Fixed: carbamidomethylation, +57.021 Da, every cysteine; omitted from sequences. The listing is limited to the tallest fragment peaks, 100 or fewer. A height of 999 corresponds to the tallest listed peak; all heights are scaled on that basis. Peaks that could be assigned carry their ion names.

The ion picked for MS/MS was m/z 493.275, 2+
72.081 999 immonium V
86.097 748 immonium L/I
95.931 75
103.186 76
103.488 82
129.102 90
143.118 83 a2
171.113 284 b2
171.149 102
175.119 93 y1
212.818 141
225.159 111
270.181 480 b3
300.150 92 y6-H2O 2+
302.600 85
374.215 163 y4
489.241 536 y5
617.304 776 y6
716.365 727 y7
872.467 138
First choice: LGVVQDAAGR (0.99)
Modifications: none | Calculated mass: 984.5352 Da | Share of listed intensity explained: 85% | Bond coverage: 6 of 9 | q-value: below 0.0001 | Order not fixed by the main ion series: L1-G2, A7-G9

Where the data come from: In terms of species, the sample is from Microbacterium sp. Recorded for this sample: strain: Viu2A. Enzymatic digestion was performed using trypsin. Recorded on Q Exactive HF.